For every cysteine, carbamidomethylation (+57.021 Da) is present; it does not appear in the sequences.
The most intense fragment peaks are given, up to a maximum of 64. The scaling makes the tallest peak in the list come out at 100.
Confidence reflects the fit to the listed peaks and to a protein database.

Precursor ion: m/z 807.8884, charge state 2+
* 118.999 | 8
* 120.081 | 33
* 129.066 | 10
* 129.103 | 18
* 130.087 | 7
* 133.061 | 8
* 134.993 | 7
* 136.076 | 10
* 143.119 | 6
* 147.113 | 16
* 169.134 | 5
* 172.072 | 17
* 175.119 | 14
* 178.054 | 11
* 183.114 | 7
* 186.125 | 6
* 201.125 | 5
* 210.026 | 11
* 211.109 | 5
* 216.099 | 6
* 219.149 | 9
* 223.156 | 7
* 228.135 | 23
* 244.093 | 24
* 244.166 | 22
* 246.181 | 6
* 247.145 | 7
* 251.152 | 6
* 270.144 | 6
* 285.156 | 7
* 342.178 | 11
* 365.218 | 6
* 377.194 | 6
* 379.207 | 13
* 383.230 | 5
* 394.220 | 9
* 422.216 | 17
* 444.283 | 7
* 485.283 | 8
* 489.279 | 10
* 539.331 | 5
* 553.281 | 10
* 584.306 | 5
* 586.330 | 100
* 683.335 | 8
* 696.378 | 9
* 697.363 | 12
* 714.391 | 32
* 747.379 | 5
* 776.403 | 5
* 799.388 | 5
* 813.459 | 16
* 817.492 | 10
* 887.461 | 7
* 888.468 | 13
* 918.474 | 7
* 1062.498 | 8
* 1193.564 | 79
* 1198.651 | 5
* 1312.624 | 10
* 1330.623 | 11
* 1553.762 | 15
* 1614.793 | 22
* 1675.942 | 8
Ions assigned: 147.113 (y1), 246.181 (y2), 553.281 (y4), 1193.564 (y9), 1330.623 (y10), 172.072 (b1), 285.156 (b2), 422.216 (b3), 747.379 (b6), 1062.498 (b8), 129.103 (y1-H2O), 130.087 (y1-NH3), 1312.624 (y10-H2O), 394.220 (a3), 120.081 (imm(F))
Peptide: (carb)-QLHPVEWECFVK (probable)
Modified residues: carbamylation on the N-terminus; Chemical formula: C74H107N19O20S; Share of listed intensity explained: 31%; Bonds covered: 7 of 11; Organism: Saccharomyces cerevisiae; Observed mass: 1613.762 Da

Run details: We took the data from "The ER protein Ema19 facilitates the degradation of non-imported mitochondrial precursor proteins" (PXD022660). Species in the dataset: Chlamydomonas reinhardtii and Saccharomyces cerevisiae. Sample details: material: cell lysate; medium: full medium with 2% glucose; extract: GFP-Trap co-immunoprecipitation, on-bead tryptic digest. Peptides were produced with trypsin as the protease. What were the spectra measured on? Q Exactive HF. Fragments with a clear isotope pattern were recalculated as singly charged ions.